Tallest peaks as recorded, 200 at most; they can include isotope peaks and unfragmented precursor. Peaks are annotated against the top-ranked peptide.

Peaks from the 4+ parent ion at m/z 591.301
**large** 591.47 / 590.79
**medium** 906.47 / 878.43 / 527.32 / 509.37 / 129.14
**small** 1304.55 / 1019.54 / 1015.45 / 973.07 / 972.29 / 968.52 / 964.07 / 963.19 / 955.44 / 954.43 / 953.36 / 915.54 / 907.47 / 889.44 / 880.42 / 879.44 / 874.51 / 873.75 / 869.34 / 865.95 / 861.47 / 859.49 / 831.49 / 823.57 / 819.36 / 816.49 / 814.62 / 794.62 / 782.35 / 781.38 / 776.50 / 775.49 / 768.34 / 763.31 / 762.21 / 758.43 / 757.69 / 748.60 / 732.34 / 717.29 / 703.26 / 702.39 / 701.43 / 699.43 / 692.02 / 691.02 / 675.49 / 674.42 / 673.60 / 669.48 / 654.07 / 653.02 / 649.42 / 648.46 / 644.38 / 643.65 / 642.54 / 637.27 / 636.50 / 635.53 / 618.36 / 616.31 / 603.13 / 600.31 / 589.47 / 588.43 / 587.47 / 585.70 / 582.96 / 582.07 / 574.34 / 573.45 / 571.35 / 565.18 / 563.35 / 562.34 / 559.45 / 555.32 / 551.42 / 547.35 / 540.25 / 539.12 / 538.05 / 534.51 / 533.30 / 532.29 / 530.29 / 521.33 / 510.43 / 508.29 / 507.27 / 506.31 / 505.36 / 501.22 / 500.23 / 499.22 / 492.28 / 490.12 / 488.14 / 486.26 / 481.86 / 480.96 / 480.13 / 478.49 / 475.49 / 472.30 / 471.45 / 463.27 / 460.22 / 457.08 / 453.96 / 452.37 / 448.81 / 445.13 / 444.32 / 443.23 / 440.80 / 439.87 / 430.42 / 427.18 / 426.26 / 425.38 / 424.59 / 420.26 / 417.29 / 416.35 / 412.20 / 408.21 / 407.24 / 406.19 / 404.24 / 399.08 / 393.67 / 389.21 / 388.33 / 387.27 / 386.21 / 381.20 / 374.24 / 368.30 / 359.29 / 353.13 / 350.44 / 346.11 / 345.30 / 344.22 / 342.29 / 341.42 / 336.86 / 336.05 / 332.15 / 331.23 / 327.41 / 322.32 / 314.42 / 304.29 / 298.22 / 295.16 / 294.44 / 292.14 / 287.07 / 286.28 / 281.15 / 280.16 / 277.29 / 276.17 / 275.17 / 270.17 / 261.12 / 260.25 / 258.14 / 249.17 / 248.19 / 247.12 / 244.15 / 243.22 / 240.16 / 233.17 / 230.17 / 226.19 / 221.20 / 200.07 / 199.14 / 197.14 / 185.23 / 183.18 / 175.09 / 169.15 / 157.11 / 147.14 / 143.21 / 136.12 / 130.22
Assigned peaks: 129.14 [y1-H2O]; 136.12 [Imm-Y]; 147.14 [y1]; 258.14 [y2-H2O]; 275.17 [b2-NH3]; 276.17 [y2]; 292.14 [b2]; 404.24 [y3]; 420.26 [b3]; 439.87 [y7++]; 505.36 [y4]; 506.31 [y4 isotope]; 530.29 [b9++]; 600.31 [y5-H2O]; 618.36 [y5]; 653.02 [y10++]; 674.42 [b11++]; 699.43 [b6-H2O]; 702.39 [y11++]; 781.38 [y6]; 782.35 [y6 isotope]; 823.57 [y13++]; 831.49 [b7]; 861.47 [y7-NH3]; 878.43 [y7]; 879.44 [y7 isotope]; 1015.45 [y8]; 1304.55 [y10]
Suggested sequence: KYKPVTNQVEC(+57.02)HPYLTQEK
Estimated probability: 99%
Elemental formula: C105H164N28O32S | Share of listed intensity explained: 18% | Bond coverage: 14 of 18 | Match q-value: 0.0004 | Cleavage: one end was not made by the enzyme | Stretches of unproven order: K1-Y2, P4-T6, E10-C11

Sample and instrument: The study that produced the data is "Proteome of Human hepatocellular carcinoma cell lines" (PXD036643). Derived from Homo sapiens. Sample details: run type: fraction series; strain: HCCLM3; material: cultured cells; health: hepatocellular carcinoma; medium: DMEM with 10% fetal bovine serum; extract: whole-cell lysate tryptic peptides, high-pH reversed-phase fractionated; fraction: 4. The proteins underwent trypsin digestion. Fragmentation by HCD; spectra measured on Q Exactive HF. The fragment scans are low resolution (about ±0.5 m/z).